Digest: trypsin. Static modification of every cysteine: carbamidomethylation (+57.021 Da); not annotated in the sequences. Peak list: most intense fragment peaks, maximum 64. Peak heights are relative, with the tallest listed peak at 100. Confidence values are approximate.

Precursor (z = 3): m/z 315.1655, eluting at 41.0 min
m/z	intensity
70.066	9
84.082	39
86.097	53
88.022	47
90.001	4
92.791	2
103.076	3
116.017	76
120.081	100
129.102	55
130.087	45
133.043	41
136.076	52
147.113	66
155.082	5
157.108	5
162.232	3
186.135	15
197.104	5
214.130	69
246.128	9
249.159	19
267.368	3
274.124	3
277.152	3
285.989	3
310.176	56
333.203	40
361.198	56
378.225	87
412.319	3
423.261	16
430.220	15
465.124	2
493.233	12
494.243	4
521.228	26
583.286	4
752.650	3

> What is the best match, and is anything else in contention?
RGFCLYK [99%]

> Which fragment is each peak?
{"imm(F)": 120.08, "b2": 214.13, "y1": 147.11, "y2": 310.18, "b3": 361.20, "y1-H2O": 129.10, "imm(L/I)": 86.10, "imm(Y)": 136.08, "y1-NH3": 130.09, "imm(C(cam))": 133.04, "a3": 333.20, "imm(K-NH3)": 84.08, "b4": 521.23, "y3": 423.26, "a2": 186.14, "a4": 493.23, "int. CL-CO": 246.13, "b2-NH3": 197.10, "y4": 583.29, "int. CL": 274.12}

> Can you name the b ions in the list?
b2, b3 and b4.